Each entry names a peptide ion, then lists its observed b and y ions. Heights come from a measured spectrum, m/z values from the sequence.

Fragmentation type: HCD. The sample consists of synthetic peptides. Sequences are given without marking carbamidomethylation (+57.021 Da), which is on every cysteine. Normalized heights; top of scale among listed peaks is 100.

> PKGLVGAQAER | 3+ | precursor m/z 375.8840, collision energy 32
175.119	69	y1+
188.103	2	y3++
226.155	18	b2+
252.132	2	y4++
283.176	11	b3+
304.162	24	y2+
375.199	100	y3+
396.261	10	b4+
495.329	6	b5+
503.257	60	y4+
552.350	9	b6+
574.294	13	y5+
623.388	8	b7+
631.316	37	y6+
730.384	1	y7+
751.446	1	b8+
900.490	1	y9+

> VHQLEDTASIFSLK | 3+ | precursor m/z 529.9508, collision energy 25
147.113	4	y1+
237.135	10	b2+
260.197	3	y2+
304.164	6	b5++
304.194	6	y5++
347.229	9	y3+
347.710	5	y6++
361.677	9	b6++
365.193	7	b3+
383.229	4	y7++
412.201	26	b7++
433.753	2	y8++
447.719	6	b8++
478.277	15	b4+
491.235	2	b9++
491.266	2	y9++
494.297	43	y4+
547.777	2	b10++
607.320	19	b5+
607.381	25	y5+
694.413	100	y6+
722.347	20	b6+
765.451	33	y7+
823.394	20	b7+
866.498	6	y8+
894.432	9	b8+
981.525	5	y9+

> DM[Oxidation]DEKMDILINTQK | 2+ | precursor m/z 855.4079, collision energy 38
147.113	58	y1+
263.070	83	b2+
275.171	49	y2+
376.219	91	y3+
378.097	77	b3+
490.262	100	y4+
507.139	29	b4+
603.346	49	y5+
716.430	48	y6+
766.275	17	b6+
829.514	28	y7+
881.302	48	b7+
944.541	33	y8+
994.386	46	b8+
1075.582	51	y9+
1107.470	28	b9+
1203.677	15	y10+

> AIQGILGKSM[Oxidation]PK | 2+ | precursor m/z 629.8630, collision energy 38
147.113	20	y1+
185.128	45	b2+
244.166	85	y2+
313.187	23	b3+
332.178	5	y6++
370.208	66	b4+
388.720	17	y7++
391.201	19	y3+
445.262	2	y8++
473.773	9	y9++
478.233	47	y4+
483.293	10	b5+
537.802	7	y10++
594.344	4	y11++
606.328	18	y5+
663.349	100	y6+
776.433	85	y7+
868.525	3	b9+
889.518	12	y8+
946.539	52	y9+
1074.598	11	y10+

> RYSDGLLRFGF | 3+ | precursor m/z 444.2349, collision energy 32
166.086	37	y1+
223.108	8	y2+
320.172	6	b2+
407.204	8	b3+
481.264	15	b8++
522.231	44	b4+
526.277	41	y4+
579.252	89	b5+
583.309	14	b10++
639.361	100	y5+
692.336	15	b6+
752.445	5	y6+
809.467	7	y7+

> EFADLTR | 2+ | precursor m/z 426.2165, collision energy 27
175.119	12	y1+
252.642	1	y4++
276.167	38	y2+
277.118	7	b2+
288.161	6	y5++
361.695	2	y6++
389.251	63	y3+
504.278	83	y4+
575.315	100	y5+
722.383	6	y6+

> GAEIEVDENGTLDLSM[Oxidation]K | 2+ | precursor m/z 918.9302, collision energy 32
129.066	47	b2+
147.113	8	y1+
258.108	100	b3+
294.148	16	y2+
371.193	22	b4+
381.180	38	y3+
494.264	28	y4+
500.235	19	b5+
599.304	6	b6+
609.291	22	y5+
714.330	4	b7+
722.375	10	y6+
823.423	6	y7+
880.444	21	y8+
994.487	13	y9+
1123.530	9	y10+
1238.557	28	y11+
1337.625	22	y12+
1466.668	13	y13+

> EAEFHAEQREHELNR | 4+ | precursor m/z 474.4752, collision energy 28
175.119	7	y1+
201.087	3	b2+
289.162	10	y2+
361.188	24	y8+++
402.246	24	y3+
404.202	6	y9+++
427.881	24	y10+++
473.568	100	y11+++
477.249	2	y7++
522.590	60	y12+++
531.289	16	y4+
541.279	13	y8++
565.605	38	y13+++
589.284	28	y14+++
605.800	13	y9++
614.273	5	b10++
641.318	37	y10++
709.848	8	y11++
783.382	4	y12++

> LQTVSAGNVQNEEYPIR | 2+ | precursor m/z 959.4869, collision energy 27
175.119	19	y1+
242.150	82	b2+
288.203	2	y2+
343.198	55	b3+
385.256	100	y3+
442.266	10	b4+
529.298	6	b5+
548.319	40	y4+
600.335	5	b6+
657.357	2	b7+
659.823	1	y11++
677.362	17	y5+
695.341	2	y12++
738.857	8	y13++
771.400	5	b8+
788.392	6	y14++
806.404	12	y6+
838.916	6	y15++
870.468	11	b9+
902.945	2	y16++
920.447	30	y7+
998.527	2	b10+
1048.506	54	y8+
1147.574	24	y9+
1241.612	1	b12+
1261.617	19	y10+
1318.639	73	y11+
1370.655	2	b13+
1389.676	39	y12+
1476.708	88	y13+
1533.718	3	b14+
1575.776	16	y14+
1676.824	27	y15+
1743.855	1	b16+

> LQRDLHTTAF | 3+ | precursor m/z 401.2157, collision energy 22
166.086	98	y1+
237.123	5	y2+
382.214	11	b6++
432.738	15	b7++
483.262	41	b8++
513.278	7	b4+
518.780	100	b9++
763.421	4	b6+

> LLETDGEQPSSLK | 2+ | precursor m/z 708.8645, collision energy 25
147.113	14	y1+
227.175	100	b2+
260.197	6	y2+
347.229	7	y3+
356.218	29	b3+
434.261	5	y4+
457.266	10	b4+
480.735	3	y9++
531.314	73	y5+
572.293	16	b5+
595.780	20	y11++
659.372	19	y6+
758.357	7	b7+
788.415	6	y7+
845.436	43	y8+
886.415	11	b8+
960.463	42	y9+
1061.511	62	y10+
1157.532	4	b11+
1190.554	78	y11+
1303.638	13	y12+